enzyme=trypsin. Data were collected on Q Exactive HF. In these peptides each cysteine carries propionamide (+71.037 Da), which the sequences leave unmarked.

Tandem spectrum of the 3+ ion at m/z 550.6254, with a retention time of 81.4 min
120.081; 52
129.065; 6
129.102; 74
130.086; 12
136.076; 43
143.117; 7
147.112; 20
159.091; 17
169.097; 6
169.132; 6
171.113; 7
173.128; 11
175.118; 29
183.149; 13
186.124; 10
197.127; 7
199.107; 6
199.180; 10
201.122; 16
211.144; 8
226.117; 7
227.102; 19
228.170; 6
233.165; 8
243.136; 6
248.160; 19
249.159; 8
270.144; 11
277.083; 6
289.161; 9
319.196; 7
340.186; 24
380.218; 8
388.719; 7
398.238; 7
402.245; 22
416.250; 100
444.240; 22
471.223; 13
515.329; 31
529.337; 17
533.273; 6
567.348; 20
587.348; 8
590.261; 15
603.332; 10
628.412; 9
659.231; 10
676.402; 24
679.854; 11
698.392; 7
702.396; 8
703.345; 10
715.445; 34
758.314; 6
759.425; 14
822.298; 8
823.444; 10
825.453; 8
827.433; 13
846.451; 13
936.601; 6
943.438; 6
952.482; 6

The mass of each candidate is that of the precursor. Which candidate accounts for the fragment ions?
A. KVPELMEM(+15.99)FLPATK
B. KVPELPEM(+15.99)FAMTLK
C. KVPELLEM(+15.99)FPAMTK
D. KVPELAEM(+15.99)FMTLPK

A fits best. Number of matched b and y ions: 12 for A, 3 for B, 4 for C and 3 for D.

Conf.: 99%
Peak annotations: y4 at 416.250 | y1-H2O at 129.102 | F immonium at 120.081 | y6 at 676.402 | int. PEL at 340.186 | y1 at 147.112 | b5 at 567.348 | y2 at 248.160 | y5 at 529.337 | int. PELM at 471.223 | b7 at 827.433 | y1-NH3 at 130.086 | int. PAT at 270.144 | y12-NH3++ at 703.345 | y7 at 823.444 | b2-NH3 at 211.144 | y4-H2O at 398.238 | b6 at 698.392 | y3 at 319.196 | b2 at 228.170 | y8 at 952.482